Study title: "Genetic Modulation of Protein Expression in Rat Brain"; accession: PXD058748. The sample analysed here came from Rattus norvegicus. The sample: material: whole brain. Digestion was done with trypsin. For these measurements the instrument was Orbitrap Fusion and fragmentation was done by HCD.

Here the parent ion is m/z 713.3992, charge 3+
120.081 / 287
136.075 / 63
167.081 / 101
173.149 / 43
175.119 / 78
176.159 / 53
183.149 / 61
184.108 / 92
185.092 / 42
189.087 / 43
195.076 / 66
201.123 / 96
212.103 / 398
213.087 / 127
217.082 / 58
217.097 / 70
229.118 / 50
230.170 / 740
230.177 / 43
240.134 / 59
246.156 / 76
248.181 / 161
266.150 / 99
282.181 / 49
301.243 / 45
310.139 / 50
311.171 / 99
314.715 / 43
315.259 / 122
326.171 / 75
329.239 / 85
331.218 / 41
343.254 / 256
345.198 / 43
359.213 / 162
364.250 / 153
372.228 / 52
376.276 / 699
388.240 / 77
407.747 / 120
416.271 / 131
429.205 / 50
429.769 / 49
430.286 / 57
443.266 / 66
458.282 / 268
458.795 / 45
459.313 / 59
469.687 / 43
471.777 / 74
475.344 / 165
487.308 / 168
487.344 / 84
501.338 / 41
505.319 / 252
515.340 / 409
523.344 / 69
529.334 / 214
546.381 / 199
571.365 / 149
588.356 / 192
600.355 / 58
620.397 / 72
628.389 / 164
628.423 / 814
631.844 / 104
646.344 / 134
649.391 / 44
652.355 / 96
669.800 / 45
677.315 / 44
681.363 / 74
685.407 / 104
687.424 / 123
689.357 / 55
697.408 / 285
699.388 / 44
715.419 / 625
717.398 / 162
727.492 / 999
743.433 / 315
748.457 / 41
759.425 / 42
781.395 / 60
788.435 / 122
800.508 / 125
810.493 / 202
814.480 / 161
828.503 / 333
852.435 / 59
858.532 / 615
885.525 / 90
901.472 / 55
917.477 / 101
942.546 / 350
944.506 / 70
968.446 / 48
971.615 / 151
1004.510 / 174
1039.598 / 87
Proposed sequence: (tmt)-VSVIVMLVSEAEM(ox)EK(tmt) (prob. 0.99)
Mods: a TMT 6/10/11-plex tag on the N-terminus, oxidation on M13 and a TMT 6/10/11-plex tag on K15
Formula: C88[13C]8H166N18[15N]2O29S2
Mass error: -1.0 ppm
Matched intensity: 41%
Backbone bonds with an ion: 12 of 14
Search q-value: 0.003
Taxon: Rattus norvegicus
Annotation: y1+ (376.276), y2+ (505.319), y3+ (652.355), y4+ (781.395), y5+ (852.435), b1+ (329.239), b2+ (416.271), b3+ (515.340), b4+ (628.423), b5+ (727.492), b6+ (858.532), b7+ (971.615), y2-H2O+ (487.308), y3-CH4SO+ (588.356), y4-CH4SO+ (717.398), y5-CH4SO+ (788.435), y6-CH4SO+ (917.477), y7-CH4SO+ (1004.510), a1+ (301.243), a3+ (487.344), internal VIVM (443.266), whole tag (230.170)